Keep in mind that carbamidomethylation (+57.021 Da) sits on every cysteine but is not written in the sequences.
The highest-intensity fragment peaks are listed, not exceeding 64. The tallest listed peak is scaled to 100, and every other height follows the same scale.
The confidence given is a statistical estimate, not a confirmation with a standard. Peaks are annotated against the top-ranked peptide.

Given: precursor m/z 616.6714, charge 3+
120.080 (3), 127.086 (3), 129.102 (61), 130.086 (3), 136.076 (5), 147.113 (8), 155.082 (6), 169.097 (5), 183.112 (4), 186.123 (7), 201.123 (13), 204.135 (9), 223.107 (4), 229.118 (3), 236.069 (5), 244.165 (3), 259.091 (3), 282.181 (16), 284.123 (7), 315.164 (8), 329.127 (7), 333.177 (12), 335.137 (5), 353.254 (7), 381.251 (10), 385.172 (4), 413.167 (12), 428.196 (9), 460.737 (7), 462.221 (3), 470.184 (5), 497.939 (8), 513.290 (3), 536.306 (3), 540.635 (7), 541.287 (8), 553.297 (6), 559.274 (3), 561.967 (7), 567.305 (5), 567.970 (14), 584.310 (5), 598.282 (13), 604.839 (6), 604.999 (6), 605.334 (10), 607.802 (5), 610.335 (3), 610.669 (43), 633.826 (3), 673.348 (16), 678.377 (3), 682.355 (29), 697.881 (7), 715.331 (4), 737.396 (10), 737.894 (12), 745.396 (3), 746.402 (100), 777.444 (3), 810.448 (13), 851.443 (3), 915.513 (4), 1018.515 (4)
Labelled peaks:
129.10 y1-H2O
130.09 y1-NH3
147.11 y1
201.12 a2
229.12 b2
497.94 y11+++
536.31 y8++
540.64 y12+++
604.84 y9++
610.67 precursor-H2O+++
697.88 y10++
737.40 y11-H2O++
737.89 y11-NH3++
746.40 y11++
810.45 y12++
851.44 b13++
915.51 y7
Top candidate: EVKPWHRWTLRPDK
Confidence: almost certain, 99%
Modified residues: none | Molecular formula: C86H130N26O20 | Calculated monoisotopic mass: 1846.9955 Da | Precursor mass error: -1.7 ppm | Precursor neutral mass: 1846.992 Da | Stretches of unproven order: E1-V2, W8-D13

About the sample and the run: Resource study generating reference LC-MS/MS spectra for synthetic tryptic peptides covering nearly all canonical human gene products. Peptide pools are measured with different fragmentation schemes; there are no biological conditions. The method of fragmentation was HCD. Material: synthetic peptides.